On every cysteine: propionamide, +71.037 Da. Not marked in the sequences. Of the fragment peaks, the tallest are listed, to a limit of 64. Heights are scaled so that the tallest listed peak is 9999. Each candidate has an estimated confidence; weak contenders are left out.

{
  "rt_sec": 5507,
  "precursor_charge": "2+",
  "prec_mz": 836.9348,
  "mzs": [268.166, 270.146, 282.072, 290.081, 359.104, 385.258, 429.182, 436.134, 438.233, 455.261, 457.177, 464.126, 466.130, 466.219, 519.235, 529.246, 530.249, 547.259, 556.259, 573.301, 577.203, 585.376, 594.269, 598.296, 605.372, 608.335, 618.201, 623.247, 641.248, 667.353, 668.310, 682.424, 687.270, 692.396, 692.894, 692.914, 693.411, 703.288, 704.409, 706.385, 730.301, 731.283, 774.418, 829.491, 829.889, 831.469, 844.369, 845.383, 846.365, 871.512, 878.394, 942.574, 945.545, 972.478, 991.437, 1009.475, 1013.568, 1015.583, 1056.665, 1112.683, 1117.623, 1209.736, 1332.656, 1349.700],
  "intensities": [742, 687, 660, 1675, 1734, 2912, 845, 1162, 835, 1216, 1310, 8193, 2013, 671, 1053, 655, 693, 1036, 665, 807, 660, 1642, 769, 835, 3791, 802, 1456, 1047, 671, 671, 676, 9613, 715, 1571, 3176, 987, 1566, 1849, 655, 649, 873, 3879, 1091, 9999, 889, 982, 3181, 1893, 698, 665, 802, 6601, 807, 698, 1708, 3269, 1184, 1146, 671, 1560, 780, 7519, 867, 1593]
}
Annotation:
268.166,int. PGL
290.081,b(2)
385.258,y(3)
436.134,a(3)
464.126,b(3)
585.376,y(5)
605.372,y(11)^2
618.201,b(5)
682.424,y(6)
692.396,y(12)^2
703.288,a(6)
731.283,b(6)
829.491,y(7)
844.369,b(7)
942.574,y(8)
991.437,b(8)
1112.683,y(10)
1209.736,y(11)
Hits:
#1 CDCPGLIFPSLLPR 99%
Precursor mass error: +4.4 ppm; Share of listed intensity explained: 59%; Cleavages seen: 9 of 13; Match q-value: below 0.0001; Protein match: Guanine nucleotide-binding protein-like 1 (GNL1, P36915); Specificity: one end was not made by the enzyme

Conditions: The sample under study is from Homo sapiens. Experimental condition: material: cerebral cortex; clinical group: chronic traumatic encephalopathy; extract: sarkosyl-insoluble fraction. Enzyme: trypsin. Instrument for these spectra: timsTOF Pro.